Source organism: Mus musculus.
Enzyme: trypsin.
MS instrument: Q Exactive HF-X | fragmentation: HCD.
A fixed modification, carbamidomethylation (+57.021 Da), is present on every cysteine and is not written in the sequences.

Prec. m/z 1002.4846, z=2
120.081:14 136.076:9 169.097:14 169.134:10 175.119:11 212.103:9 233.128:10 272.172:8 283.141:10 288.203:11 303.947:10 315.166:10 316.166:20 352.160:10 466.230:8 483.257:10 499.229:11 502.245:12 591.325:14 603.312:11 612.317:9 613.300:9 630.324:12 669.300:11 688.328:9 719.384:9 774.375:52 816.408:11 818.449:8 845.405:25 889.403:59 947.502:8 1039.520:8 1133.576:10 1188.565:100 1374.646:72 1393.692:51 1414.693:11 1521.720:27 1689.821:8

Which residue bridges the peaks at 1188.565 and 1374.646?
The step is 186.081; tryptophan (W) has residue mass 186.079 and matches it.

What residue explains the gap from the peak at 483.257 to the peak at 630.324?
A residue mass of 147.068, that of phenylalanine (F), matches the observed gap of 147.067.

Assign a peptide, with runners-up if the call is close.
LSNPAFWWIDGNGEELR
ID confidence: high

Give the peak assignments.
y1: 175.119
y2: 288.203
y5: 603.312
y7: 774.375
y8: 889.403
y10: 1188.565
y11: 1374.646
y12: 1521.720
y14^2: 845.405
b3: 315.166
b5: 483.257
b6: 630.324
b7: 816.408
b5-NH3: 466.230
b6-H2O: 612.317
b6-NH3: 613.300
internal PA: 169.097
internal NP: 212.103
internal NPA: 283.141
internal PAF: 316.166
internal PAFW: 502.245
internal PAFWW: 688.328
imm(F): 120.081

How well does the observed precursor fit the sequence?
The error is +0.5 ppm relative to the theoretical m/z of 1002.4841.

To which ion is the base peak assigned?
At m/z 1188.565 the ion is y10, which denotes the last 10 residues (WIDGNGEELR), charge 1+.

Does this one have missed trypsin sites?
No.

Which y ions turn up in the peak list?
y1, y2, y5, y7, y8, y10, y11, y12 and y14.